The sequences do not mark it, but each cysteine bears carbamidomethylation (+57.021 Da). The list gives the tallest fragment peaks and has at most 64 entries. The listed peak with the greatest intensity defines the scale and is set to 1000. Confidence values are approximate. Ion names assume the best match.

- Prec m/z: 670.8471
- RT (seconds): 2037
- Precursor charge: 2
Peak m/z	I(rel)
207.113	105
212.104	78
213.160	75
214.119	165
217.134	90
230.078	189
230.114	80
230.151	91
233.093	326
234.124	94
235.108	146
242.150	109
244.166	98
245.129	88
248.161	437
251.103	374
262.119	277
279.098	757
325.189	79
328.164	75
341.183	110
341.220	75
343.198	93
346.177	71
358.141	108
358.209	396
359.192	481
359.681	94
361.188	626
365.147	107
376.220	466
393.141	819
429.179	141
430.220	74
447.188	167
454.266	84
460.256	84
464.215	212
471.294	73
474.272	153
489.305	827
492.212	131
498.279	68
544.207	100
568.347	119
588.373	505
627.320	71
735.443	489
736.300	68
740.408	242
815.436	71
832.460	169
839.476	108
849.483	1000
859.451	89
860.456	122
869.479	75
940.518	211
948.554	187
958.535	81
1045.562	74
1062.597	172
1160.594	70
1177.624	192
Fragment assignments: {"y2 +TK": 248.16, "y3 +Q": 376.22, "y4 +I": 489.31, "y5 +V": 588.37, "y6 +F": 735.44, "y7 +N": 849.48, "y8 +V": 948.55, "y9 +N": 1062.60, "y10 +N[Deamidated]": 1177.62, "b2 +YN[Deamidated]": 279.10, "b3 +N": 393.14, "b4 +V": 492.21, "y2-H2O": 230.15, "y3-H2O": 358.21, "y3-NH3": 359.19, "y4-H2O": 471.29, "y7-NH3": 832.46, "y9-NH3": 1045.56, "y10-NH3": 1160.59, "b6-NH3": 736.30, "a2": 251.10, "a3": 365.15, "a4": 464.22, "internal QT-H2O": 212.10, "internal VI": 213.16, "internal NV": 214.12, "internal N[Deamidated]N": 230.08, "internal QT": 230.11, "internal NF-CO": 234.12, "internal IQ": 242.15, "internal NF": 262.12, "internal IQT-H2O": 325.19, "internal NVN": 328.16, "internal VIQ": 341.22, "internal IQT": 343.20, "internal VNF": 361.19, "internal VNFV": 460.26, "internal NFVI": 474.27}
Putative peptide: YN[Deamidated]NVNFVIQTK
Probability: 0.99
Modified residues: deamidation on N2
Formula: C61H93N15O19
Theoretical neutral mass: 1339.6772 Da
Share of listed intensity explained: 77%
Backbone bonds with an ion: 9 of 10
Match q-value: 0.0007
From protein: Endoribonuclease CG2145-like (LOC113518102, A0A6J1WSG1)
Residues: 322-332

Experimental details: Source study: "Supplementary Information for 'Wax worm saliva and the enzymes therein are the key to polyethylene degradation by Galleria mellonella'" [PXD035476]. The biological material was derived from Galleria mellonella. Sample details: material: saliva; time: larva; medium: beeswax. Enzyme used for proteolysis: trypsin. Recorded on Q Exactive HF.